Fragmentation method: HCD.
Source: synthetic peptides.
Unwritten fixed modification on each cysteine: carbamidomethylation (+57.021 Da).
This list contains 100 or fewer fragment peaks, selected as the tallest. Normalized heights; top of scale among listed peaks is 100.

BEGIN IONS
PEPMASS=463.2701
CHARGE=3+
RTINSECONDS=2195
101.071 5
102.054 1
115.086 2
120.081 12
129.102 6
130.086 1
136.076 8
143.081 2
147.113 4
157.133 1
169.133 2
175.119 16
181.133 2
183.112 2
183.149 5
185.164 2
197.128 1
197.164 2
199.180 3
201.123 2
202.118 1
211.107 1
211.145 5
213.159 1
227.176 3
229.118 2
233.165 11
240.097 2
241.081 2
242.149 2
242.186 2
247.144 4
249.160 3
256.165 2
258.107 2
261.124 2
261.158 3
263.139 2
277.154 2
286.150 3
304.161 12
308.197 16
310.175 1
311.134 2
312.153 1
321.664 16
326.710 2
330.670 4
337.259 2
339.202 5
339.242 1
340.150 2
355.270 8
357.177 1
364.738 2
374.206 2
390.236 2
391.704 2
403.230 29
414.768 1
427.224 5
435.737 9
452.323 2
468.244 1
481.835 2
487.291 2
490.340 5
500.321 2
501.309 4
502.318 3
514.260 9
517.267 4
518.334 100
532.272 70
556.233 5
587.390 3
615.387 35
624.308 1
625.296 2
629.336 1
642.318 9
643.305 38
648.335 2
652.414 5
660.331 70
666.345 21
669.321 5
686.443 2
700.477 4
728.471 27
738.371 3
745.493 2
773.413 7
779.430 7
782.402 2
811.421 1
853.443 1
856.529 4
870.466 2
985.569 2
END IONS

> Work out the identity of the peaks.
175.119 -> y1+ +R | 304.161 -> y2+ +E | 403.230 -> y3+ +V | 202.118 -> y3++ | 532.272 -> y4+ +E | 660.331 -> y5+ +Q | 330.670 -> y5++ | 773.413 -> y6+ +L | 870.466 -> y7+ +P | 435.737 -> y7++ | 517.267 -> y8++ +Y | 242.186 -> b2+ +KL | 355.270 -> b3+ +L | 518.334 -> b4+ +Y | 615.387 -> b5+ +P | 308.197 -> b5++ | 728.471 -> b6+ +L | 364.738 -> b6++ | 856.529 -> b7+ +Q | 985.569 -> b8+ +E | 286.150 -> y2-H2O+ | 514.260 -> y4-H2O+ | 642.318 -> y5-H2O+ | 643.305 -> y5-NH3+ | 321.664 -> y5-H2O++ | 853.443 -> y7-NH3+ | 427.224 -> y7-NH3++ | 337.259 -> b3-H2O+ | 169.133 -> b3-H2O++ | 500.321 -> b4-H2O+ | 501.309 -> b4-NH3+ | 490.340 -> a4+ | 587.390 -> a5+ | 700.477 -> a6+ | 183.149 -> int(PL-CO) | 199.180 -> int(LL-CO) | 201.123 -> int(EV-CO) | 211.107 -> int(EV-H2O) | 211.145 -> int(PL) | 227.176 -> int(LL) | 229.118 -> int(EV) | 240.097 -> int(QE-H2O) | 242.149 -> int(LQ) | 249.160 -> int(LY-CO) | 258.107 -> int(QE) | 261.124 -> int(YP) | 277.154 -> int(LY) | 339.202 -> int(PLQ) | 357.177 -> int(QEV) | 374.206 -> int(LYP) | 390.236 -> int(LLY) | 468.244 -> int(PLQE) | 487.291 -> int(LLYP) | 101.071 -> Imm-Q | 102.054 -> Imm-E | 136.076 -> Imm-Y

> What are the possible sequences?
KLLYPLQEVER
Probability: 99%